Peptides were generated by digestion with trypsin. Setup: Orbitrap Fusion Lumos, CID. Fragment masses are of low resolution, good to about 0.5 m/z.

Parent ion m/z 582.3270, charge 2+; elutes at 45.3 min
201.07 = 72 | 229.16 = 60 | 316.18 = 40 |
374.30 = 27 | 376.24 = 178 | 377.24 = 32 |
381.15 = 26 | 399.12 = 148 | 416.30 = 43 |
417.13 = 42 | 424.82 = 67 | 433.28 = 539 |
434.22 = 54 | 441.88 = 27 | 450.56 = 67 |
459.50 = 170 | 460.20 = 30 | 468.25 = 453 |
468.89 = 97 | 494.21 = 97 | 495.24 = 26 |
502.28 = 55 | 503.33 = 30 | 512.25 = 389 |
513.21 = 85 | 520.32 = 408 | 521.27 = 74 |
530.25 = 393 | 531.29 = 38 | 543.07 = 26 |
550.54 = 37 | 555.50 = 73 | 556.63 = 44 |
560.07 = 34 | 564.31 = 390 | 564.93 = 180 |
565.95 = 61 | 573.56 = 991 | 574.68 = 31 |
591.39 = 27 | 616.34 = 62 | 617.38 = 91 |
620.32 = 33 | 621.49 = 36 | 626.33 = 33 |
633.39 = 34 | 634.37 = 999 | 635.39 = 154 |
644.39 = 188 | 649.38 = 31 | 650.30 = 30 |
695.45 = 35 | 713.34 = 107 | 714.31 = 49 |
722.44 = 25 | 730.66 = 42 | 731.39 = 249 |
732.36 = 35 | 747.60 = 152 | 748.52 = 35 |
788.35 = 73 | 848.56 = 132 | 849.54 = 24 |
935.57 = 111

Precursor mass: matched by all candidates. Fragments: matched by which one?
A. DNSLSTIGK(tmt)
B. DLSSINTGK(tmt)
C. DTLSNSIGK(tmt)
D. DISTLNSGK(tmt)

Option D: DISTLNSGK(tmt). The b and y ions that match come to 5 for A, 11 for B, 9 for C and 17 for D.

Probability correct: 0.99
Identified fragments:
y4	634.37
precursor-H2O^2	573.56
y2	433.28
y7^2	468.25
y3	520.32
b5	530.25
b5-H2O	512.25
b7	731.39
b6	644.39
y1	376.24
y7-H2O^2	459.50
y4+i	635.39
y5	747.60
b4-H2O	399.12
y6	848.56
y7	935.57
b7-H2O	713.34
y4-NH3	617.38
b5-H2O+i	513.21
y3+i	521.27
b8	788.35
a2	201.07
b2	229.16
y2+i	434.22
b3	316.18
b5+i	531.29
y5+i	748.52
b7+i	732.36
b6-H2O	626.33
y1+i	377.24
y6+i	849.54